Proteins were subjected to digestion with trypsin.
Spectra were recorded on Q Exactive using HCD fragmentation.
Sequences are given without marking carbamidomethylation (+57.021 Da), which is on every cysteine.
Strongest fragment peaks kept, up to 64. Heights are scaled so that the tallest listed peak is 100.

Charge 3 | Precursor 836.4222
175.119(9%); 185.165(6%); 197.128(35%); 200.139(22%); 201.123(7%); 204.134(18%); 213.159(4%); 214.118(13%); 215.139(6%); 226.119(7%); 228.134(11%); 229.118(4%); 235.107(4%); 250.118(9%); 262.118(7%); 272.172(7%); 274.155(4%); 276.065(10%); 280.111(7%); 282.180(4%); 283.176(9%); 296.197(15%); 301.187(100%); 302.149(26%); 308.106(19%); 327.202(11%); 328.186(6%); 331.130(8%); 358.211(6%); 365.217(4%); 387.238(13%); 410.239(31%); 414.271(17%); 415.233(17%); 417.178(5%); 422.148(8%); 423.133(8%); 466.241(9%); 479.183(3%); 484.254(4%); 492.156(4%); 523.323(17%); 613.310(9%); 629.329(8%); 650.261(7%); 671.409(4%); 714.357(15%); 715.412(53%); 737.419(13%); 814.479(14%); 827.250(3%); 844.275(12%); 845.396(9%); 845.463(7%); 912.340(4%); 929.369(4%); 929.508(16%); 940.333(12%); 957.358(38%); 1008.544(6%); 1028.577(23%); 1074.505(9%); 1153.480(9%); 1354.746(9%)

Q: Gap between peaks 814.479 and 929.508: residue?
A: Peak-to-peak difference 115.029; matches aspartate (D), residue mass 115.027.

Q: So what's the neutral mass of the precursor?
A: It comes to 2506.245 Da, via (m/z − 1.00728) × 3.

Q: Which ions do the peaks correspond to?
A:
- 204.134: y2
- 301.187: y3
- 414.271: y4
- 715.412: y7
- 358.211: y7(2+)
- 814.479: y8
- 929.508: y9
- 1028.577: y10
- 308.106: b2
- 423.133: b3
- 844.275: b6
- 957.358: b7
- 1153.480: b9
- 283.176: y3-18
- 827.250: b6-17
- 940.333: b7-17
- 280.111: a2
- 929.369: a7
- 185.165: internal VL-28
- 197.128: internal PV
- 200.139: internal NI-28
- 213.159: internal VL
- 214.118: internal NV
- 228.134: internal NI
- 262.118: internal FN
- 276.065: internal CD
- 302.149: internal PGF
- 327.202: internal VLN
- 415.233: internal PGFL
- 422.148: internal CFN
- 523.323: internal PVLNV

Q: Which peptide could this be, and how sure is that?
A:
1) FCDCFNIPVLNVVDVPGFLPGK: 99%

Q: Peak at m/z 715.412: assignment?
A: mz=715.412; ion=y7; description=the last 7 residues (PGFLPGK), charge 1+

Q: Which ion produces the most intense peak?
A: The ion y3 accounts for m/z 301.187: the last 3 residues (PGK), charge 1+.

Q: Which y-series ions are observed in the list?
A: y2, y3, y4, y7, y8, y9 and y10.